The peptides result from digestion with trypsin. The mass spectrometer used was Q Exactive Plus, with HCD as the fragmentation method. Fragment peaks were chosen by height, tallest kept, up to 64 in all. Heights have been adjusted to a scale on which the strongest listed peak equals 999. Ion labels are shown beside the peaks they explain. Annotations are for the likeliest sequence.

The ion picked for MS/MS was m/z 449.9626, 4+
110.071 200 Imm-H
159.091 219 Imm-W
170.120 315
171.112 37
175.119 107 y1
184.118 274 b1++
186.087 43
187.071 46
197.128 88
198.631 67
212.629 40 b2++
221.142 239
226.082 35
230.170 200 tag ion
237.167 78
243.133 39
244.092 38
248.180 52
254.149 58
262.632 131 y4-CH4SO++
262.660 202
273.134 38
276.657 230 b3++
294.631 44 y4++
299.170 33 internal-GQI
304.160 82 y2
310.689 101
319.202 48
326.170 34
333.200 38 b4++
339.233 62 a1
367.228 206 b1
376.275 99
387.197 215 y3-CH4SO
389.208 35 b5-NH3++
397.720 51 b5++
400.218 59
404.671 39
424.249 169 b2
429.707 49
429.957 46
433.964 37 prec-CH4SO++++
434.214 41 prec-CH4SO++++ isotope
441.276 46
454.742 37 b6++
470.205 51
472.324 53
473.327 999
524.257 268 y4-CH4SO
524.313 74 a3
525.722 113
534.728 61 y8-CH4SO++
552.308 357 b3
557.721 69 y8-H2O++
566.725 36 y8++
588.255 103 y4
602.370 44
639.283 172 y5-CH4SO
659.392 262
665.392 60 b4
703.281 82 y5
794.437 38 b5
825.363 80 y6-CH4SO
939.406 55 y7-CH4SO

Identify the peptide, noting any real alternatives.
[+229.1629]-HGQIENWDHM[+15.9949]ER
Probability: 0.99

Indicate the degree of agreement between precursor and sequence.
Since the calculated m/z is 449.9639, the error works out to -2.8 ppm.